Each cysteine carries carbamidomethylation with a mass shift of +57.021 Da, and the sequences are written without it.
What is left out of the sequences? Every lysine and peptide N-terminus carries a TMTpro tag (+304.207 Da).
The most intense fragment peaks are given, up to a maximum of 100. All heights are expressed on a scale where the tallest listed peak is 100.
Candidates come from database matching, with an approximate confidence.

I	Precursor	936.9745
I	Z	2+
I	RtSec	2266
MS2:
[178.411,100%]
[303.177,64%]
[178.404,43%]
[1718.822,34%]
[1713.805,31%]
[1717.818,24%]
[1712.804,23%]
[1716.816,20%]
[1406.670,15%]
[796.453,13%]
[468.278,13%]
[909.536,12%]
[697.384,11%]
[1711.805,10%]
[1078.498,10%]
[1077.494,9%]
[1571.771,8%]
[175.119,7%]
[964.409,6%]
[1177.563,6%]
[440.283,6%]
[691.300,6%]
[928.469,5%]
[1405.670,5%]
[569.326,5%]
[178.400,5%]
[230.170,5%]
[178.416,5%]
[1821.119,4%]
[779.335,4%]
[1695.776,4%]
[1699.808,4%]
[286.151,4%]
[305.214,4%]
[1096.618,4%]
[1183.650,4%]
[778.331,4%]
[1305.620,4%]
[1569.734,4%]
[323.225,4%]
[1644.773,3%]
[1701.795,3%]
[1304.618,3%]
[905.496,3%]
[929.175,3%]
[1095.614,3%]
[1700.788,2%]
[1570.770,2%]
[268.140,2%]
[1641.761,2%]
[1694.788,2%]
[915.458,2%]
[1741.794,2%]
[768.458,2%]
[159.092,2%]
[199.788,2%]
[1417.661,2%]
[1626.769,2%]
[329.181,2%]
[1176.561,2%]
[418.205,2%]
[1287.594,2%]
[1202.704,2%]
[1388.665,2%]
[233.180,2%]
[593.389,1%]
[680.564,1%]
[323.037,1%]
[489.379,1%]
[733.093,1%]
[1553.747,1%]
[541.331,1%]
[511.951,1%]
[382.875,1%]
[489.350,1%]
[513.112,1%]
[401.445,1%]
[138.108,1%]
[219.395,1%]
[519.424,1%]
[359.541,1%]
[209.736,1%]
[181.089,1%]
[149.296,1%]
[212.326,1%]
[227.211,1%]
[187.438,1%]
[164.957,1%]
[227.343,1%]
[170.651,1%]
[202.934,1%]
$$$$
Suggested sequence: YTQVLWSGSEDQR - high, 99%
Theoretical neutral mass: 1871.9338 Da; Matched intensity: 33%; Species: Homo sapiens; Residues whose order the peaks leave open: G8-E10
Fragment matches: 159.092 [imm(W)]; 175.119 [y1]; 286.151 [y2-NH3]; 303.177 [y2]; 305.214 [tag ion]; 329.181 [TQV internal]; 418.205 [y3]; 440.283 [a1]; 468.278 [b1]; 541.331 [a2]; 569.326 [b2]; 691.300 [y6]; 697.384 [b3]; 768.458 [a4]; 778.331 [y7]; 796.453 [b4]; 909.536 [b5]; 928.469 [precursor-NH3(2+)]; 964.409 [y8]; 1077.494 [y9]; 1078.498 [y9+i]; 1095.614 [b6]; 1176.561 [y10]; 1287.594 [y11-NH3]; 1304.618 [y11]; 1305.620 [y11+i]; 1405.670 [y12]; 1553.747 [b11-NH3]; 1570.770 [b11]

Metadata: The sample derives from Homo sapiens. Recorded for this sample: strain: HCT116; material: cell lysate; extract: soluble fraction after 48-58 °C heat gradient; multiplexed treatments: water control, O-acetyl-ADP-ribose, ADP-ribose, nicotinamide, NAD, AMP (1 mM each). Proteolysis was carried out with trypsin. Precursors were fragmented using HCD; instrument: Orbitrap Fusion Lumos.